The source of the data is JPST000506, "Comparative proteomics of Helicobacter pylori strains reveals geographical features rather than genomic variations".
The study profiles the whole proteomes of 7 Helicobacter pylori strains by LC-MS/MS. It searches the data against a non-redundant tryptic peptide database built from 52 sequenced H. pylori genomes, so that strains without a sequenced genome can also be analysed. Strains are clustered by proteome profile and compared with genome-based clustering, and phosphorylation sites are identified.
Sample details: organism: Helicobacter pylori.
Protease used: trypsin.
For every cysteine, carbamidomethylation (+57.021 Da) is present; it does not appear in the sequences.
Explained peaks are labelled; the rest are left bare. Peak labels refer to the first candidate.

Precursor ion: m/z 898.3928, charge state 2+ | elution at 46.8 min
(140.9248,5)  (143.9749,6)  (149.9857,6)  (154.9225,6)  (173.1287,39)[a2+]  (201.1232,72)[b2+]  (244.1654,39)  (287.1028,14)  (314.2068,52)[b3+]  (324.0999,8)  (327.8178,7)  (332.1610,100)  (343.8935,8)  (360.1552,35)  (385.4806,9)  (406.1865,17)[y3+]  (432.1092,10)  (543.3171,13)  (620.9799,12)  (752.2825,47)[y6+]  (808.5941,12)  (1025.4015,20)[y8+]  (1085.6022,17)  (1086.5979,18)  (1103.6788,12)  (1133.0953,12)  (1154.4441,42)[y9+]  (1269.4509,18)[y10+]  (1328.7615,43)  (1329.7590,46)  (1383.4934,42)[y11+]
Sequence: SLLVNDECIACDACR, confident
Mods: only the fixed ones
Precursor mass error: +0.6 ppm
Bond coverage: 8 of 14
Order taken from the database: S1-L2, C8-I9, A10-D12, A13-R15